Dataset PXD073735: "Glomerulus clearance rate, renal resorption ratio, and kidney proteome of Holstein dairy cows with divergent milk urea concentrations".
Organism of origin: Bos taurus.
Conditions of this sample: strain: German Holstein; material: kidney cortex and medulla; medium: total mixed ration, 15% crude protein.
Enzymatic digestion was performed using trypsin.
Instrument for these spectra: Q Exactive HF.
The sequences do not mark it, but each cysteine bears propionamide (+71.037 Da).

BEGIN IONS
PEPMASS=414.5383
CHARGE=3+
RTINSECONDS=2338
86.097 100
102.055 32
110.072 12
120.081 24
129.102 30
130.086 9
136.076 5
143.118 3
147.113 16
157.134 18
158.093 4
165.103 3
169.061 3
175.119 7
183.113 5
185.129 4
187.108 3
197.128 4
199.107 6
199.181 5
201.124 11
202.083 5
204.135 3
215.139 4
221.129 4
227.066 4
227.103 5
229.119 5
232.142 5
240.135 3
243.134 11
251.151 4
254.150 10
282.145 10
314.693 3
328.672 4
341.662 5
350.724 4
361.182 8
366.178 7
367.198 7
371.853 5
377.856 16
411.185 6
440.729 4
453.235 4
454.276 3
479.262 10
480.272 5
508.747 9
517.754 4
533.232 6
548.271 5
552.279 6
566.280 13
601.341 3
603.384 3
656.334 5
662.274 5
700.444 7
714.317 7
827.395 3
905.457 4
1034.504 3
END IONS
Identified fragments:
* 147.113 = y(1)
* 204.135 = y(2)
* 454.276 = y(4)
* 656.334 = y(6)
* 328.672 = y(6)++
* 129.102 = y(1)-H2O
* 130.086 = y(1)-NH3
* 187.108 = y(2)-NH3
* 552.279 = y(5)-NH3
* 440.729 = y(8)-H2O++
* 548.271 = y(10)-NH3++
* 227.066 = b(2)-H2O
* 102.055 = a(1)
* 366.178 = internal DLH
* 86.097 = imm(L/I)
* 110.072 = imm(H)
Putative peptide: EDVELSDLHGK
Estimated confidence: 90%
Close rivals: none in contention
Formula: C52H84N14O21; Theoretical neutral mass: 1240.5935 Da; Matched intensity: 44%; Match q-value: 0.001; Protein match: Pyruvate dehydrogenase phosphatase regulatory subunit, mitochondrial (PDPR, O46504); Location: 868-878; Precursor neutral mass: 1240.593 Da; Residues whose order the peaks leave open: E1-L5, S6-D7, L8-H9